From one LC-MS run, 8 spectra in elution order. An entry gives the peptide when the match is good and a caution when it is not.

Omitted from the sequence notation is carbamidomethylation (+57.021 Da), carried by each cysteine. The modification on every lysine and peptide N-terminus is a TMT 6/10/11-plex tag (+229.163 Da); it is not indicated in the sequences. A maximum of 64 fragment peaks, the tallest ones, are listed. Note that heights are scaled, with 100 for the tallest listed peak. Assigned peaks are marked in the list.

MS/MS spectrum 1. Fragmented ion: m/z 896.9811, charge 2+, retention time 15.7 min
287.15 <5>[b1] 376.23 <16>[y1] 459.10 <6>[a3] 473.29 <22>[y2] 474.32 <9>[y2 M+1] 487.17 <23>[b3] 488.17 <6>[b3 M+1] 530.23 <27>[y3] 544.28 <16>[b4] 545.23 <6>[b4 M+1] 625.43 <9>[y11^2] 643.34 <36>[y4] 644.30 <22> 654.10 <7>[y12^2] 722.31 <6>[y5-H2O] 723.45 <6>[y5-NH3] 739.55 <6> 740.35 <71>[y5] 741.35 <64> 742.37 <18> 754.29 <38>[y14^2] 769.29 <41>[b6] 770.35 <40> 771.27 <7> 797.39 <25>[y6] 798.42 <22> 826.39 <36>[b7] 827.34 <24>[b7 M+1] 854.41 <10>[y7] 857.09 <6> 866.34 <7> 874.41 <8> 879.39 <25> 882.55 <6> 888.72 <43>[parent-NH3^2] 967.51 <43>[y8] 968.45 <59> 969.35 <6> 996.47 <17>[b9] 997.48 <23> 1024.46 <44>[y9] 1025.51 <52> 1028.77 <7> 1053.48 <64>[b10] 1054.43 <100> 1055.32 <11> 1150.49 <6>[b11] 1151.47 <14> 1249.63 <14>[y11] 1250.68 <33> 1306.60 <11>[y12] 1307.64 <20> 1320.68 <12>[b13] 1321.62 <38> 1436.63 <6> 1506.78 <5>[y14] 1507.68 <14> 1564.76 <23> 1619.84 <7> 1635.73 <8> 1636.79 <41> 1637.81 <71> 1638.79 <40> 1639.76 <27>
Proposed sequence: GP[Oxidation]SGPQGP[Oxidation]GGPP[Oxidation]GPK [0.75]

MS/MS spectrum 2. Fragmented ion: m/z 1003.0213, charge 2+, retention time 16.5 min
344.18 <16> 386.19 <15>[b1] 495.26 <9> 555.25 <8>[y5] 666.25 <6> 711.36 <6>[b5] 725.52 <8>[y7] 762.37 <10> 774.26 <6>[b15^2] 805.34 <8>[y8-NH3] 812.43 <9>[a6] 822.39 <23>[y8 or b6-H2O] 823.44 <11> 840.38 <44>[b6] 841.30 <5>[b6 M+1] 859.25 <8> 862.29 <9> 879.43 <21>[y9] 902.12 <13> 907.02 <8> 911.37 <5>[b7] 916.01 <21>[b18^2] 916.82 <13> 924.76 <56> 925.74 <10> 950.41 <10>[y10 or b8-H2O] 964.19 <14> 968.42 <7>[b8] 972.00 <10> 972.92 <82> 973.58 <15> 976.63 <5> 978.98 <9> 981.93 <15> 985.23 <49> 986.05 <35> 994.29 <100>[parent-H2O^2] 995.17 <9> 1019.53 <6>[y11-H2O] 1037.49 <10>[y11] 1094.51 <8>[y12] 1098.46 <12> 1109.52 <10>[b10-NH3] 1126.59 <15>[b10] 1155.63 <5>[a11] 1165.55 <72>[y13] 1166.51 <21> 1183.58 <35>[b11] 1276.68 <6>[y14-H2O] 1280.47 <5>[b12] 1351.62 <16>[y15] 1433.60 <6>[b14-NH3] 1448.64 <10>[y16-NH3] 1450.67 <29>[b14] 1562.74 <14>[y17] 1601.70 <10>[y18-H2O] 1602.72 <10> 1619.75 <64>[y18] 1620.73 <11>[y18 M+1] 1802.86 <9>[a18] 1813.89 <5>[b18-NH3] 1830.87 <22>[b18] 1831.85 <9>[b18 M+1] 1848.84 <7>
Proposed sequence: RGPNGEAGSAGPP[Oxidation]GPP[Oxidation]GLR [0.70]

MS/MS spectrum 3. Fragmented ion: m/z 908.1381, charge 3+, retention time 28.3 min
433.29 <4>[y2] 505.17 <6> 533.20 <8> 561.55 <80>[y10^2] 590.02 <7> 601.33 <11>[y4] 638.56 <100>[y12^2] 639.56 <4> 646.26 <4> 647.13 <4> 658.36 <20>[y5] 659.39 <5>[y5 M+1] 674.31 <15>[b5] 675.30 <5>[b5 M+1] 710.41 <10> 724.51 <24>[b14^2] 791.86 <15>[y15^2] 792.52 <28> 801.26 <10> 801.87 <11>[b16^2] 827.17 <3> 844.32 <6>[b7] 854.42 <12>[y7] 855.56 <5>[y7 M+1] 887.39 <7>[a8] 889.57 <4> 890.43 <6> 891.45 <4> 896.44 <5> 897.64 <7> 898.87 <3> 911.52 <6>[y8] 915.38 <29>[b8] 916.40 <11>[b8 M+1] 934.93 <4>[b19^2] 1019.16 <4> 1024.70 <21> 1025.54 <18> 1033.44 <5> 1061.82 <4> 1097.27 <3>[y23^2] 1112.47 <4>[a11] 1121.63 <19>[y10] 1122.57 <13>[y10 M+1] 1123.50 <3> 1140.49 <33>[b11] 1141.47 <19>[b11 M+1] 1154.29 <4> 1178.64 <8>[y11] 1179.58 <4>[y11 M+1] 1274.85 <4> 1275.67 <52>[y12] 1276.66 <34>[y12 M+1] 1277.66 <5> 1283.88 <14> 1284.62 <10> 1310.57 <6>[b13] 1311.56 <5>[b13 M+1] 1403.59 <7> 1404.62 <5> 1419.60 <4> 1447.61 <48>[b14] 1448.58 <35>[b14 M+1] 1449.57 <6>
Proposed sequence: GENGSP[Oxidation]GAPGAP[Oxidation]GHPGPP[Oxidation]GPVGPAGK [0.70]

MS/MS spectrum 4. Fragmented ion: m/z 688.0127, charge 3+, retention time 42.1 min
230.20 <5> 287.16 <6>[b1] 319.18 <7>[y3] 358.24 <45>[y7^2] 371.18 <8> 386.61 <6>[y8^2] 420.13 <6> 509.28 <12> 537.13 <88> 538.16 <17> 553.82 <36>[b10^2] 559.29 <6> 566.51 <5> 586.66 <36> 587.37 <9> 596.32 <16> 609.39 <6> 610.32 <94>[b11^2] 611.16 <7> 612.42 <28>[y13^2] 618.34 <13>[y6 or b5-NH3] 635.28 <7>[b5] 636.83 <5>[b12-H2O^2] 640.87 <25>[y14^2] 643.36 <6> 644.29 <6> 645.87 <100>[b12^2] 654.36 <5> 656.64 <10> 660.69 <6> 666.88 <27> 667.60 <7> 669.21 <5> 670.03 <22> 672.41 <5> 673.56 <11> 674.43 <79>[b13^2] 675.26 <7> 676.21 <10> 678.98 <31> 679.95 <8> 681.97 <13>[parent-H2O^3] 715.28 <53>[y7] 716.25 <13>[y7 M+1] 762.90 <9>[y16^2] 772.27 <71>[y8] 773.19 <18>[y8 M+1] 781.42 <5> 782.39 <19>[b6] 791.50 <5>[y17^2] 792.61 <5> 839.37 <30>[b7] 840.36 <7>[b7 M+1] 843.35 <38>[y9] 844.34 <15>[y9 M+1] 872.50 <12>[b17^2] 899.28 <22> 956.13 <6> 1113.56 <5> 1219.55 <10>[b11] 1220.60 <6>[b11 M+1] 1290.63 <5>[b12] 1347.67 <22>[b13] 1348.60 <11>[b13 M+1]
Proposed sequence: GPPGPM[Oxidation]GPP[Oxidation]GLAGPP[Oxidation]GESGR [0.45]; or GPPGP[Oxidation]MGPP[Oxidation]GLAGPP[Oxidation]GESGR [0.20]

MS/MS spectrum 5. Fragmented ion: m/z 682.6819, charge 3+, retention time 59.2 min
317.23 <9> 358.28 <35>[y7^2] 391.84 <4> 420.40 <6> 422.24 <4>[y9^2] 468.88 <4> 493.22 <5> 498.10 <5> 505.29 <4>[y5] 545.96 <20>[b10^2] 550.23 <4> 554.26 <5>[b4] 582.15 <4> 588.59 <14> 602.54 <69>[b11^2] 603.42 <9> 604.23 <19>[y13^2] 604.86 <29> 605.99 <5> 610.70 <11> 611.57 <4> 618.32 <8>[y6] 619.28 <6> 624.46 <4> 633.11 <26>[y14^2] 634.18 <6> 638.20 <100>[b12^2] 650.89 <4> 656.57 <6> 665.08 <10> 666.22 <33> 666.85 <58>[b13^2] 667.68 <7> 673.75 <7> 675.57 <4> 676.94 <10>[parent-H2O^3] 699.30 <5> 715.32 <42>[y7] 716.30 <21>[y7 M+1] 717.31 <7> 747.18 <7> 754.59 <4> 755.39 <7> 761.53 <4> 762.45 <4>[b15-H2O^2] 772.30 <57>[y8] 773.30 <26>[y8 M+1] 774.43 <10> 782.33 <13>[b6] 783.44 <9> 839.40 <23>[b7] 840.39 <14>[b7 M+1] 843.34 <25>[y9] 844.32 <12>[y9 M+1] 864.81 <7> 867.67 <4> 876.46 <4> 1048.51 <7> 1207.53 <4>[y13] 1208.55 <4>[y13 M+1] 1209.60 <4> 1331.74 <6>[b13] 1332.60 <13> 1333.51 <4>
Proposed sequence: GPP[Oxidation]GPMGPPGLAGPP[Oxidation]GESGR [0.35]

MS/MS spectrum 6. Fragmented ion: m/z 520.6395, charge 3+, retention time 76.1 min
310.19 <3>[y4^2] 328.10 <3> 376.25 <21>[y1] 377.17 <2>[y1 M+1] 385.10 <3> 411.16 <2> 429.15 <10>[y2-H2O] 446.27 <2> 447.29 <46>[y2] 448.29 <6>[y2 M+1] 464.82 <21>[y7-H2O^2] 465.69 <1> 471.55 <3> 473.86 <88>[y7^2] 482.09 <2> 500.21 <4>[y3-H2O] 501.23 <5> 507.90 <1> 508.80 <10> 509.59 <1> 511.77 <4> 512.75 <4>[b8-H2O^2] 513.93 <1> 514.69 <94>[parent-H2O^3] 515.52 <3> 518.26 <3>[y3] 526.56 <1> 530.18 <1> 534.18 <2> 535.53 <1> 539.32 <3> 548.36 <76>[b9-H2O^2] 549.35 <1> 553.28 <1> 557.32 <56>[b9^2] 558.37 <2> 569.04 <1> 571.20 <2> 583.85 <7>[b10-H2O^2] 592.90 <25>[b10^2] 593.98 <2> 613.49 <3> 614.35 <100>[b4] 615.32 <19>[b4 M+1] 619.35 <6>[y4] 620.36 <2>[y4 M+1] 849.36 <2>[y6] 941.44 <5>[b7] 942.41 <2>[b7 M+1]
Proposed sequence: LSAIPN[Deamidated]DTAAK [0.95]
Order taken from the database: L1-I4, N6-D7

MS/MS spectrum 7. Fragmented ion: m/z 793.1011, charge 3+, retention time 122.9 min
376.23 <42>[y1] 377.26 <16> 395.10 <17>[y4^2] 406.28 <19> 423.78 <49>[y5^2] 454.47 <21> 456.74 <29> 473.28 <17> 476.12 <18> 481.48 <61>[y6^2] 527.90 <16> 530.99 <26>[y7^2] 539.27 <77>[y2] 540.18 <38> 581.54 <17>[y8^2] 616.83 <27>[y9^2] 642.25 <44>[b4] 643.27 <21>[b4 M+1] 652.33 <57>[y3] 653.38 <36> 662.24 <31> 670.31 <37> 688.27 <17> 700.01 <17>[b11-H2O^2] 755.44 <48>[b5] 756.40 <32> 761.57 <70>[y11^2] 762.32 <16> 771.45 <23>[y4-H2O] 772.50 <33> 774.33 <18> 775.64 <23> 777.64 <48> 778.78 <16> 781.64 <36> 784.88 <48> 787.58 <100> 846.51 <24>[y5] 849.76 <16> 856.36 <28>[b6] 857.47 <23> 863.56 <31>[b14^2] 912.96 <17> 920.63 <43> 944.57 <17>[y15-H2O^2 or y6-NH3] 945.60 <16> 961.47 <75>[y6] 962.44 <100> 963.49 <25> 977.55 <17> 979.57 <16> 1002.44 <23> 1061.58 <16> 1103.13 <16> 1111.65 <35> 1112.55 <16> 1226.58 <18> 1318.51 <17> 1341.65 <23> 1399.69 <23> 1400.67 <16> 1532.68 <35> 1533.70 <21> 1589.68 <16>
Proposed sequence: EIGLLTCEATVN[Deamidated]GHLYK [0.99]
Order taken from the database: E1-L4, C7-E8

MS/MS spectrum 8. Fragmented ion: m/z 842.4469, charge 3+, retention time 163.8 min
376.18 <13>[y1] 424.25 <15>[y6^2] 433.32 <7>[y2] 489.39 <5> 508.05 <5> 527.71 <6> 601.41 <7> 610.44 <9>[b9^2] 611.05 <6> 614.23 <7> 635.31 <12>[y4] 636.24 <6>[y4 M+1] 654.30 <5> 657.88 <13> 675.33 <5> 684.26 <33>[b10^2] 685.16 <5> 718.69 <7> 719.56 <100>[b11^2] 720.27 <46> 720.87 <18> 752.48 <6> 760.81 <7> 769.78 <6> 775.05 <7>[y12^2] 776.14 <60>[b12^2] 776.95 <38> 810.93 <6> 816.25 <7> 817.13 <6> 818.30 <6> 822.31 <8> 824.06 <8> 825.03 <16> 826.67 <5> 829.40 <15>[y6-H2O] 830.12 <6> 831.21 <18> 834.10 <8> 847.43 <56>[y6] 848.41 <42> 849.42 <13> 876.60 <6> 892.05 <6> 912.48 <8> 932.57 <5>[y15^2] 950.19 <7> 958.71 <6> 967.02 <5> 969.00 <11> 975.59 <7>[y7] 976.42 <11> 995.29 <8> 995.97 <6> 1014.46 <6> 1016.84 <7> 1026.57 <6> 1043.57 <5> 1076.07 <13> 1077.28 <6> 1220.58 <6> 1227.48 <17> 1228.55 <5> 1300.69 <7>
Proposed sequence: VTTMDAELEFAIQPN[Deamidated]TTGK [0.90]
Order taken from the database: V1-M4, D5-E7, L8-E9, P14-N15

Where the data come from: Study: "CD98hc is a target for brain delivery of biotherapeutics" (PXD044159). Sampled organism(s): Homo sapiens. Protein digestion was performed with trypsin. The spectra come from Orbitrap Fusion, and fragmentation was by CID. Low-resolution MS/MS; allow 0.5 m/z on fragment masses.